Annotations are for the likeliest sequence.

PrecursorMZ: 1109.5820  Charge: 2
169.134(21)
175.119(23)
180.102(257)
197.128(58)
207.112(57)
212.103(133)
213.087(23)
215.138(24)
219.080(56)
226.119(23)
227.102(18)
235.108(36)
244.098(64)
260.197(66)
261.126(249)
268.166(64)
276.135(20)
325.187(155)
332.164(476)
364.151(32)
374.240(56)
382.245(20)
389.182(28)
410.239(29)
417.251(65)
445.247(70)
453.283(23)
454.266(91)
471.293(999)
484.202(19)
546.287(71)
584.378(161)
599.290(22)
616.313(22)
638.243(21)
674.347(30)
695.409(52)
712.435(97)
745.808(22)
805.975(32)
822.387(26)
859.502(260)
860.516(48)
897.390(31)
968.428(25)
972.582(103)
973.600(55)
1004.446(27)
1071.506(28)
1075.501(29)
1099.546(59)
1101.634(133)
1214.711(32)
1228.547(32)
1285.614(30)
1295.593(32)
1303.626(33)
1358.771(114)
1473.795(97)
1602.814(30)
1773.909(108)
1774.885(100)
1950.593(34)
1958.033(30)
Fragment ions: 471.293 (y4), 332.164 (b3), 859.502 (y7), 261.126 (b2), 584.378 (y5), 325.187 (IPN internal), 1101.634 (y9), 212.103 (PN internal), 1358.771 (y12), 1773.909 (y16), 972.582 (y8), 712.435 (y6), 1473.795 (y13), 454.266 (y4-NH3), 445.247 (b4), 260.197 (y2), 417.251 (a4), 268.166 (b3-CH4SO), 197.128 (b2-CH4SO), 374.240 (y3), 219.080 (M(ox)A internal), 695.409 (y6-NH3), 1214.711 (y10), 1228.547 (b12-H2O), 1958.033 (y18), 389.182 (M(ox)ALG internal), 1004.446 (b10), 453.283 (y4-H2O), 599.290 (b6-NH3), 616.313 (b6), 276.135 (FQ internal)
Shortlist:
- IM(ox)ALGNEDGSIEIFQIPNLK 99%
Mods: oxidation on M2; Elemental formula: C98H160N24O32S; Cleavages seen: 15 of 19; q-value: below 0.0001; Protein: Gem-associated protein 5 (GEMIN5, Q8TEQ6); Neutral mass: 2217.149 Da; Residues whose order the peaks leave open: I1-M2, G5-N6, G9-S10, L19-K20

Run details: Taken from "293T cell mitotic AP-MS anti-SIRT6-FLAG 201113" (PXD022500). Sampled organism(s): Homo sapiens. Sample details: strain: HEK293T; material: cells; treatment: paclitaxel (mitotic arrest); time: mitosis; medium: DMEM with 10% fetal bovine serum; extract: anti-FLAG immunoprecipitation, in-gel digest. Protease used: trypsin. Data were collected with HCD fragmentation on Q Exactive HF.